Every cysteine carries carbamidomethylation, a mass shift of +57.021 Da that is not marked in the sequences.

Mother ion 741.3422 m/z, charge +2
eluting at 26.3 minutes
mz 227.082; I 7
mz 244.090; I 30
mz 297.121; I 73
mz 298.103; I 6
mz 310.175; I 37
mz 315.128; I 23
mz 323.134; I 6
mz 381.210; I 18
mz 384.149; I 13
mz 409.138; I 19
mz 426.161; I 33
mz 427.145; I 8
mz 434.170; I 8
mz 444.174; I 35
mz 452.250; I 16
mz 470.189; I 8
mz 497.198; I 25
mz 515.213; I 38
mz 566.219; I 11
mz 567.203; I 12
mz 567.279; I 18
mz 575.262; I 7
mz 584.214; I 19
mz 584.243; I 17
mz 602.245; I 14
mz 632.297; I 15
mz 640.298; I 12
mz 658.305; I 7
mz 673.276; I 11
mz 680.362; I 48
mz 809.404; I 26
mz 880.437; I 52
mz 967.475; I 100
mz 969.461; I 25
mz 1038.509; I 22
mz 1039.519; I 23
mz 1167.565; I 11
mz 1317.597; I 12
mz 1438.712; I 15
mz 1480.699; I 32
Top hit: EANEASAELDAAYK
Probability: 99%
Modifications: none; Calculated mass: 1480.6682 Da; Precursor error: +1.1 ppm; Observed mass: 1480.670 Da; Stretches of unproven order: E1-N3, Y13-K14
Annotation:
mz 227.082; I 7; id ?
mz 244.090; I 30; id ?
mz 297.121; I 73; id b3-H2O
mz 298.103; I 6; id b3-NH3
mz 310.175; I 37; id y2
mz 315.128; I 23; id b3
mz 323.134; I 6; id ?
mz 381.210; I 18; id y3
mz 384.149; I 13; id ?
mz 409.138; I 19; id ?
mz 426.161; I 33; id b4-H2O
mz 427.145; I 8; id b4-NH3
mz 434.170; I 8; id ?
mz 444.174; I 35; id b4
mz 452.250; I 16; id y4
mz 470.189; I 8; id ?
mz 497.198; I 25; id b5-H2O
mz 515.213; I 38; id b5
mz 566.219; I 11; id ?
mz 567.203; I 12; id ?
mz 567.279; I 18; id y5
mz 575.262; I 7; id ?
mz 584.214; I 19; id ?
mz 584.243; I 17; id ?
mz 602.245; I 14; id b6
mz 632.297; I 15; id y12-H2O++
mz 640.298; I 12; id ?
mz 658.305; I 7; id ?
mz 673.276; I 11; id b7
mz 680.362; I 48; id y6
mz 809.404; I 26; id y7
mz 880.437; I 52; id y8
mz 967.475; I 100; id y9
mz 969.461; I 25; id ?
mz 1038.509; I 22; id y10
mz 1039.519; I 23; id y10 isotope
mz 1167.565; I 11; id y11
mz 1317.597; I 12; id ?
mz 1438.712; I 15; id ?
mz 1480.699; I 32; id ?

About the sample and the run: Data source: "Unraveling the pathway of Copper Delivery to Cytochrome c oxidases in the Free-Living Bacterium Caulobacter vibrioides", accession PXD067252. The sample originates from Caulobacter vibrioides NA1000. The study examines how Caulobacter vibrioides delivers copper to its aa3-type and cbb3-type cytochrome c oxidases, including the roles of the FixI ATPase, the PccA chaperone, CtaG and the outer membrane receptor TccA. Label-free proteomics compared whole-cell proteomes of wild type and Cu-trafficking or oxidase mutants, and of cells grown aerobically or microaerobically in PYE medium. Experimental condition: strain: NA1000; material: whole cells. Proteolysis: trypsin. Spectra were acquired on timsTOF Pro.